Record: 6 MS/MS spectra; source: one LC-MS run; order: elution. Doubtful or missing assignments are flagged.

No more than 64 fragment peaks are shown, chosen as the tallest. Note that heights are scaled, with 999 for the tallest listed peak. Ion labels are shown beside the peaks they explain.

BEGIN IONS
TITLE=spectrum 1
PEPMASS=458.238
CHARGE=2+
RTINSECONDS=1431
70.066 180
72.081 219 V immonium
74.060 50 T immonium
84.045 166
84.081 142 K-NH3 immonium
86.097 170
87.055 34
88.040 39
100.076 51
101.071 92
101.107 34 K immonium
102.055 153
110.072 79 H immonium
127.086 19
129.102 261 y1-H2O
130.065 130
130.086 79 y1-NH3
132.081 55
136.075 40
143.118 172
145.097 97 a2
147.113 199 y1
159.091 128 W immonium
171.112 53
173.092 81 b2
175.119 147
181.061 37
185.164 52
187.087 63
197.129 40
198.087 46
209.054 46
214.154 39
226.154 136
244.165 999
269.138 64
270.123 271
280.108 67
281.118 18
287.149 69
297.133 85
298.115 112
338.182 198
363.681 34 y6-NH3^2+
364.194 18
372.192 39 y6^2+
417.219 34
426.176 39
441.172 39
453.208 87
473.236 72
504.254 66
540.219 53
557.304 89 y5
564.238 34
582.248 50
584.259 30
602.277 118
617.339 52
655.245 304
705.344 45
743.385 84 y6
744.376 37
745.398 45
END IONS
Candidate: ATWSHSVK (prob. 35%); else another sequence or form (prob. 65%)

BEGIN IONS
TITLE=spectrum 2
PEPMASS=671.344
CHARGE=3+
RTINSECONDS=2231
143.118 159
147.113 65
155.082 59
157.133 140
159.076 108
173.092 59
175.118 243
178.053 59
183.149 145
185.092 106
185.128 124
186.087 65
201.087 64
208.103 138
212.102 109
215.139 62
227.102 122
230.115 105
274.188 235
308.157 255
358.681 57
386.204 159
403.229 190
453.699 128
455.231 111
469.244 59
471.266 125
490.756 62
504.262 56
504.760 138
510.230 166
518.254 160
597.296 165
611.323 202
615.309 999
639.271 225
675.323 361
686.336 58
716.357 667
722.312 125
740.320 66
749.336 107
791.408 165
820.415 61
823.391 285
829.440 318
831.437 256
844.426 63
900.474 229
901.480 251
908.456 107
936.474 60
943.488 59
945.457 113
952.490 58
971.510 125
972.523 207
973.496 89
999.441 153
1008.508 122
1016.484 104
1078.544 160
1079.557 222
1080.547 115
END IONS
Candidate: no reliable match

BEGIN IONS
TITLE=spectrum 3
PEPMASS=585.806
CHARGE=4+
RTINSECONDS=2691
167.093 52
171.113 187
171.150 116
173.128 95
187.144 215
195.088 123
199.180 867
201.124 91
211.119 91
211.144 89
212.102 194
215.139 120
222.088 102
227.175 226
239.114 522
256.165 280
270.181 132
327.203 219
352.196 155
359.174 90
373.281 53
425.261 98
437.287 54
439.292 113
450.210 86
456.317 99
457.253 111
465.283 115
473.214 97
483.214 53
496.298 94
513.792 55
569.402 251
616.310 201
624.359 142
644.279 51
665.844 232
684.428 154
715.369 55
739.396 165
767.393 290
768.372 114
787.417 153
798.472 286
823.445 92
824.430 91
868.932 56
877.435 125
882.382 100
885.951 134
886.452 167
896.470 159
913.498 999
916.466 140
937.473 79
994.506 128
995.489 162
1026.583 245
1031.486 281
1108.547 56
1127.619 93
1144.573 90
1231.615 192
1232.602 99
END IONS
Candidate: no confident match

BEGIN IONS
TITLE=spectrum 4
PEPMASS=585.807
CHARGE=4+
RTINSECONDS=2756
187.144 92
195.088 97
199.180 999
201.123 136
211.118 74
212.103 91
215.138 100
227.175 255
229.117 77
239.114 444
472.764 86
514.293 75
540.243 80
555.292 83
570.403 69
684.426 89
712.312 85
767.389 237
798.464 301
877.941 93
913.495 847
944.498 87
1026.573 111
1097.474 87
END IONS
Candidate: not identified

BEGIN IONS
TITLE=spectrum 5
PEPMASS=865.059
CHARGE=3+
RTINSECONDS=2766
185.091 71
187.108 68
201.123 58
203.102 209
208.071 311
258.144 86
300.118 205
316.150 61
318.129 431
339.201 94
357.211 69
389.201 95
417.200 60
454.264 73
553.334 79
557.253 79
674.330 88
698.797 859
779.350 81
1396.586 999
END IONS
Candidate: unidentified

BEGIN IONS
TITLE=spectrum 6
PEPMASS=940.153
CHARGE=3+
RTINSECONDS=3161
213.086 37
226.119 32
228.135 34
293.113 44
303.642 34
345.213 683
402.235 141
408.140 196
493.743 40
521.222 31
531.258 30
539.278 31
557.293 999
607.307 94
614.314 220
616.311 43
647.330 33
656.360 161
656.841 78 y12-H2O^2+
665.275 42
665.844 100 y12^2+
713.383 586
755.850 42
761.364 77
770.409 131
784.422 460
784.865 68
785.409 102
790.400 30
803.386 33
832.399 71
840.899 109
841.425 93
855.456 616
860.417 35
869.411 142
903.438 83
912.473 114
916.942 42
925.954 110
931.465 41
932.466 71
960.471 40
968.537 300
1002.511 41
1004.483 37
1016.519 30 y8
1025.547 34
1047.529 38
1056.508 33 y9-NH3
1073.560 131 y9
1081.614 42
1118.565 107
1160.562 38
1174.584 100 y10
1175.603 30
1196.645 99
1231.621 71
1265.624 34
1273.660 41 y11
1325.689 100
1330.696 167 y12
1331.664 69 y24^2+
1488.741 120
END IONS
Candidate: RIKFPHSLGAM[Oxidation]YAGVTGYLGFYPTR (prob. 45%); else another sequence or form (prob. 55%)

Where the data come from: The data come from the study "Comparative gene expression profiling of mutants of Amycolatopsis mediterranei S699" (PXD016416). The biological material was derived from Amycolatopsis mediterranei S699. Proteome profiling compares wild type Amycolatopsis mediterranei S699 with the mutant DCO#34, which produces 24-desmethylrifamycin B, at 42 h and 96 h of growth to study how rifamycin and its analog are made. A strain that does not produce the analog serves as negative control. Sample conditions: material: cells. Peptides were generated by digestion with trypsin. MS instrument: Q Exactive.